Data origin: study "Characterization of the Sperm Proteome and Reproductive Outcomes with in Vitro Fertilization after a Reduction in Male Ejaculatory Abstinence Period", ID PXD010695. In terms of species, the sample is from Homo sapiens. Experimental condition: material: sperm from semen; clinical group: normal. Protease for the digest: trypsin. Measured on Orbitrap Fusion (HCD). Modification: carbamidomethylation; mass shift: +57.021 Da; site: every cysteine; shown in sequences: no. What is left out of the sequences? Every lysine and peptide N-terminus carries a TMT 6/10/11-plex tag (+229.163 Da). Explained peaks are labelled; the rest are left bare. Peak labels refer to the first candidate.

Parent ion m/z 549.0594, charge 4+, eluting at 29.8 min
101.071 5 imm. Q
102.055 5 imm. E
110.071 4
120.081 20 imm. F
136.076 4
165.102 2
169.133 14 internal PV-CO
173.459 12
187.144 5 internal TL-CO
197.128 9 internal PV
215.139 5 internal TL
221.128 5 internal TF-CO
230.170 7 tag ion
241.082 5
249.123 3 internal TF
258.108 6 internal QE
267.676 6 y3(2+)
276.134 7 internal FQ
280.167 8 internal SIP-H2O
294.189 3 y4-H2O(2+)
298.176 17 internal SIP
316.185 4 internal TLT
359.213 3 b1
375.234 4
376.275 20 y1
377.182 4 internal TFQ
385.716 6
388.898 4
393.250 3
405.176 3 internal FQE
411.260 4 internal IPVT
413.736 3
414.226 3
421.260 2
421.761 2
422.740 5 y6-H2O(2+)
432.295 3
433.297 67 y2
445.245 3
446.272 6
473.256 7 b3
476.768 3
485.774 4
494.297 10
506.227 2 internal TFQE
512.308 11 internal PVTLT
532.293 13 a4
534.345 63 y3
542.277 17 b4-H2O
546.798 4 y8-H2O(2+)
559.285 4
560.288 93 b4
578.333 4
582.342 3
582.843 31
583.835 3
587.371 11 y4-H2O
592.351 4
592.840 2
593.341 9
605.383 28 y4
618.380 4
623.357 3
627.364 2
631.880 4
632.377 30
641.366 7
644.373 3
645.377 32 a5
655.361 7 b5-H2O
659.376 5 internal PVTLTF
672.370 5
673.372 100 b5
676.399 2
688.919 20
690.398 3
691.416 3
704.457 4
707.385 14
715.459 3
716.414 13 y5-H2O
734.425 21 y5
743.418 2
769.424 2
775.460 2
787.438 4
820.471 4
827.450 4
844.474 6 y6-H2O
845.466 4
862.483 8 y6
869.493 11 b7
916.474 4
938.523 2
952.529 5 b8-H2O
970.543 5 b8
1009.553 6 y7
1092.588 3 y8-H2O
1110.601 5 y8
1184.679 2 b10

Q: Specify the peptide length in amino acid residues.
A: 17 amino acid residues.

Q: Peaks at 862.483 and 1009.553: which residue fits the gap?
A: Spacing 147.070 -> phenylalanine (F), residue mass 147.068.

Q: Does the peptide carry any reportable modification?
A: No, none to report.

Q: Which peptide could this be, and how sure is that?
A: EGGSIPVTLTFQEATGK
Conf.: 0.99
Alternatives: none
Likely co-fragmented peptide: KHPEVDVLINFASLR [z=4] - y3 375.234, y4 446.272, y5 593.341, y6 707.385, y7 820.471